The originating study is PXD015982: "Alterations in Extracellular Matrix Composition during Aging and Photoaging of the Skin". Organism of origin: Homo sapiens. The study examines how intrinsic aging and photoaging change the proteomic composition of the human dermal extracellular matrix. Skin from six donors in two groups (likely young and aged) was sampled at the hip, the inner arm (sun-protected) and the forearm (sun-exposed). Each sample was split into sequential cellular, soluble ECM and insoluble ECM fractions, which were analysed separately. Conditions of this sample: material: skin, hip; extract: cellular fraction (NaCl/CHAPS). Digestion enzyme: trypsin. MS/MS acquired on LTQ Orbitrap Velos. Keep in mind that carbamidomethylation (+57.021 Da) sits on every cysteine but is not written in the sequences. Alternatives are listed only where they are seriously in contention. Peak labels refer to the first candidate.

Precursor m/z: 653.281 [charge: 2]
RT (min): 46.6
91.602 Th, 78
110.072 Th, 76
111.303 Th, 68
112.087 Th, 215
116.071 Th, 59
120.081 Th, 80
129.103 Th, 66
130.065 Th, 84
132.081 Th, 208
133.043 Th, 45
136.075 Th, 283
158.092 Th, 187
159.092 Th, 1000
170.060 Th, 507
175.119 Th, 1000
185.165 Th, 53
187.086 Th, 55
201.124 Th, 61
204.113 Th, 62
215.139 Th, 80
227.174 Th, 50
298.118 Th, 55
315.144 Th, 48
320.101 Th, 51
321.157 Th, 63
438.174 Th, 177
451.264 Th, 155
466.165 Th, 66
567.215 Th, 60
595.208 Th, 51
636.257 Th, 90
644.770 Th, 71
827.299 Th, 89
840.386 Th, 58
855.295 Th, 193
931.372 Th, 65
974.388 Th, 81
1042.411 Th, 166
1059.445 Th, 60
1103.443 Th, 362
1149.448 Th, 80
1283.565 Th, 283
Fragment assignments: 112.09 [imm R-17], 136.08 [imm Y], 158.09 [y1-17], 159.09 [imm W], 175.12 [y1], 298.12 [b2-17], 315.14 [b2], 321.16 [y2-17], 438.17 [a3], 451.26 [y3], 466.17 [b3], 567.22 [a4], 595.21 [b4], 644.77 [prec-17^2+], 827.30 [a6], 840.39 [y6], 855.30 [b6], 974.39 [y7-17]
Interpretation: WQEEMELYR and a sodium ion in place of a proton (+21.982 Da), position not fixed by the fragments (prob. 90%)
Source protein: Apolipoprotein A-I (APOA1, P02647)
Protein positions: 132-140
Organism: Homo sapiens